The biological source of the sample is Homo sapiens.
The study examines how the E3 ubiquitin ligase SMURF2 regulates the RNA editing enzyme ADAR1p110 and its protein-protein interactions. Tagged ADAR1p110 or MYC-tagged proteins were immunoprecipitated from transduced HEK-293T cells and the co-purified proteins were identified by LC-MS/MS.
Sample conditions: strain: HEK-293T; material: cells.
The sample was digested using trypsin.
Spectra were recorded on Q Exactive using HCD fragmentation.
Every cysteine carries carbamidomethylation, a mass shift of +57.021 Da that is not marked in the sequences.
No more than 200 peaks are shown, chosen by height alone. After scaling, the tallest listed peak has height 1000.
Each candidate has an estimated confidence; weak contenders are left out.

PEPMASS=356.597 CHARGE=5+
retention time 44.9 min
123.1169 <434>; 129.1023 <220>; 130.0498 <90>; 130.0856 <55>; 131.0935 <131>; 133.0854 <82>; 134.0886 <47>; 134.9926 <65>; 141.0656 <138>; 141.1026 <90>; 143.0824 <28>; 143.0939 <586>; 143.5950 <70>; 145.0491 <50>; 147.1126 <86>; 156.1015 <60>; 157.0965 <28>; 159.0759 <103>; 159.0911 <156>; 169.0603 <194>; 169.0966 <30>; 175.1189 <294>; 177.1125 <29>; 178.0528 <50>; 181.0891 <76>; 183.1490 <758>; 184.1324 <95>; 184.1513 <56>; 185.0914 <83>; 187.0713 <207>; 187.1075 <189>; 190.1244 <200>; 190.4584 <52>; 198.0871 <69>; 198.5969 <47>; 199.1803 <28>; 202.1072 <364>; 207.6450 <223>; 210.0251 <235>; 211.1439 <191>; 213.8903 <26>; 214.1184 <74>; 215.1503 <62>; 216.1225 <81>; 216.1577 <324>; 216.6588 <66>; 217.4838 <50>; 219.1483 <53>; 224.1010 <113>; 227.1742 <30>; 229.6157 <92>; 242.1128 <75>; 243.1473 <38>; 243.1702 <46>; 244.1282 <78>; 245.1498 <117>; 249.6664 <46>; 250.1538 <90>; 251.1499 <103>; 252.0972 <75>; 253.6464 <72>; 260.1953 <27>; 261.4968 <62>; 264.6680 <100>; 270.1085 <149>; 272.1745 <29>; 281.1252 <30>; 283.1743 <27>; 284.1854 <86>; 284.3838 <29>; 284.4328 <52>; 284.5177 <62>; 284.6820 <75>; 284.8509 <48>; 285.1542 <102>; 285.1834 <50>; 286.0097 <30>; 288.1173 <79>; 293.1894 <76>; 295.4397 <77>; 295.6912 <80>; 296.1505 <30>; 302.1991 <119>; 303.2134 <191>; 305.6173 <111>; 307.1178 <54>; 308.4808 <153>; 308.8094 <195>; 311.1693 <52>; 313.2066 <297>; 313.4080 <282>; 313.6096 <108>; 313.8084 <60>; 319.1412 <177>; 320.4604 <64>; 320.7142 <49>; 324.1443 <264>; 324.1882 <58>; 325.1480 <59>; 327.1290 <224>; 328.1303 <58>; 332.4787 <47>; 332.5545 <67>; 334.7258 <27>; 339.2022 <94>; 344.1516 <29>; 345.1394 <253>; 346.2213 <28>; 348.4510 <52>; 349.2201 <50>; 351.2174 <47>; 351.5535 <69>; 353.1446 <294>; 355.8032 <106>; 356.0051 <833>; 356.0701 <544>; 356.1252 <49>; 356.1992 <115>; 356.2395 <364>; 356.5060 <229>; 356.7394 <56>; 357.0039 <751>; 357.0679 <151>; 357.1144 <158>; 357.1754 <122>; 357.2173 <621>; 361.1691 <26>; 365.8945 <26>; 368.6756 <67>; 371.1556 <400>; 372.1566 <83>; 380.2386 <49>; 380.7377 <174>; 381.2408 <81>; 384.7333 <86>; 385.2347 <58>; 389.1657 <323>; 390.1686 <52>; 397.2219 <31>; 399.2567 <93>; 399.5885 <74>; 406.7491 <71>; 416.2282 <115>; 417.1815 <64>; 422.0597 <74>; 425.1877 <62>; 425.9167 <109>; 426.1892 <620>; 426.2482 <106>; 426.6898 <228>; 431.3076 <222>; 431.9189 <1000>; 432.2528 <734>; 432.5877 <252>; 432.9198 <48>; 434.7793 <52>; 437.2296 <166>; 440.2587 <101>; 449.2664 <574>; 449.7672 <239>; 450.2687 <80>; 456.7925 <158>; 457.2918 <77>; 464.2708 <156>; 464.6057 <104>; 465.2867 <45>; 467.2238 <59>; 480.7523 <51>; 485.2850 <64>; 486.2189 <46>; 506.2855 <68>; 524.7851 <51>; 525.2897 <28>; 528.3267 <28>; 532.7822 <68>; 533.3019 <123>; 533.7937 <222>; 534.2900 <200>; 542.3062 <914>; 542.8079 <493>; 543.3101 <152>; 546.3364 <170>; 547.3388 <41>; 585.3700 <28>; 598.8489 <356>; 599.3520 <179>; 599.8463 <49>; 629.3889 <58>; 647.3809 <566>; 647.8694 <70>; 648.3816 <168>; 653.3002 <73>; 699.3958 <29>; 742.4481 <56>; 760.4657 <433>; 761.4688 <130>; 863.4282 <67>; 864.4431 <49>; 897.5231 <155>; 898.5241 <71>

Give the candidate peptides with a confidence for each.
#1 Q[Deamidated]GTTPPIWHLTDKKR - 98%

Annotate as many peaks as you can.
159.08 = a2, 159.09 = imm W, 169.06 = b2-H2O, 175.12 = y1, 183.15 = internal-PI-CO, 184.15 = internal-PI-CO 13C, 187.07 = b2, 207.65 = y3-NH3^2, 211.14 = internal-PI, 216.16 = y3^2, 216.66 = y3^2 13C, 244.13 = internal-DK, 251.15 = internal-HL, 264.67 = y4-H2O^2, 270.11 = b3-H2O, 288.12 = b3, 296.15 = internal-WH-CO, 303.21 = y2, 324.14 = internal-WH, 325.15 = internal-WH 13C, 357.18 = internal-GTTP, 361.17 = a4, 371.16 = b4-H2O, 372.16 = b4-H2O 13C, 380.74 = y6^2, 381.24 = y6^2 13C, 389.17 = b4, 390.17 = b4 13C, 397.22 = internal-PIW, 431.31 = y3, 431.92 = y10^3, 432.25 = y10^3 13C, 432.59 = y10^3 13C2, 432.92 = y10^3 13C3, 437.23 = internal-IWH, 440.26 = y7-H2O^2, 449.27 = y7^2, 449.77 = y7^2 13C, 450.27 = y7^2 13C2, 464.27 = y11^3, 464.61 = y11^3 13C, 467.22 = internal-HLTD, 486.22 = b5, 528.33 = y4-H2O, 533.30 = y8-H2O^2, 533.79 = y8-NH3^2, 542.31 = y8^2, 542.81 = y8^2 13C, 543.31 = y8^2 13C2, 546.34 = y4, 547.34 = y4 13C, 598.85 = y9^2, 599.35 = y9^2 13C, 647.38 = y5, 648.38 = y5 13C, 760.47 = y6, 761.47 = y6 13C, 897.52 = y7, 898.52 = y7 13C

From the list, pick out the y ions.
y1, y2, y3, y4, y5, y6, y7, y8, y9, y10 and y11.

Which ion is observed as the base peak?
m/z 431.9189 = y10^3; the last 10 residues (PIWHLTDKKR), charge 3+.